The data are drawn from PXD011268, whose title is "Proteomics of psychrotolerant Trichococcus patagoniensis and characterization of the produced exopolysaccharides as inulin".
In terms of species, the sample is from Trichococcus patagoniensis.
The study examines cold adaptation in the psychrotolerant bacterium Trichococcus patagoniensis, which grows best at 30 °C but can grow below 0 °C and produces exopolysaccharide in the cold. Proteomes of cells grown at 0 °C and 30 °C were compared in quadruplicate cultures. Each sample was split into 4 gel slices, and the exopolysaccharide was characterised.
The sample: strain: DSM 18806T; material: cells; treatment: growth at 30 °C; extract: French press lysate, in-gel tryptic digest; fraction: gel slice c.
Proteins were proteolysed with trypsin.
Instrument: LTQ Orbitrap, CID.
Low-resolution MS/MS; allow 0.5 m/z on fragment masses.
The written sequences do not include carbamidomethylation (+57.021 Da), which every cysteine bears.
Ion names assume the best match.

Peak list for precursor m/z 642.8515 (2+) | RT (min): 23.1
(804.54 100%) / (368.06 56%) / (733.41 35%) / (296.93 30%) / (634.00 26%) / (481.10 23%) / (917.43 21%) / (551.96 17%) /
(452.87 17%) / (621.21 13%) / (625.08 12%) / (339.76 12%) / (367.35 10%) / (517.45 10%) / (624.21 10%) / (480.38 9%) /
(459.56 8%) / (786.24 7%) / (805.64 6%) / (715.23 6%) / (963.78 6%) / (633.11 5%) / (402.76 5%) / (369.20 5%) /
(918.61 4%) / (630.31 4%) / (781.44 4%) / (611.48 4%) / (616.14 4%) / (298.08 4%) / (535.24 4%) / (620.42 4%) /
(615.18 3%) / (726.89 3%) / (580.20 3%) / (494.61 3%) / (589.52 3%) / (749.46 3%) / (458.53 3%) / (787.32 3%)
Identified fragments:
y(4) 517.45
y(6) +SE 733.41
y(6)++ 367.35
y(7) +A 804.54
y(7)++ 402.76
y(8) +I 917.43
y(8)++ 459.56
b(3) +(-17.03)-QAN 296.93
b(4) +A 368.06
b(5) +I 481.10
y(6)-H2O 715.23
y(7)-H2O 786.24
b(6)-NH3 535.24
b(7)-H2O 621.21
y(10)++ or b(6) 551.96
p-H2O++ 634.00
b(4) iso1 369.20
y(7) iso1 805.64
y(8) iso1 918.61
Top hit: (-17.03)-QANAIASETLKR [fairly high]
Modifications: cyclisation to pyroglutamate on the N-terminus
Error: +4.0 ppm
Intensity explained: 76%
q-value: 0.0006
Protein match: Tryptophan--tRNA ligase (trpS, A0A2T5IQZ5)
Position in protein: 310-321
Species: Trichococcus patagoniensis
Measured neutral mass: 1283.688 Da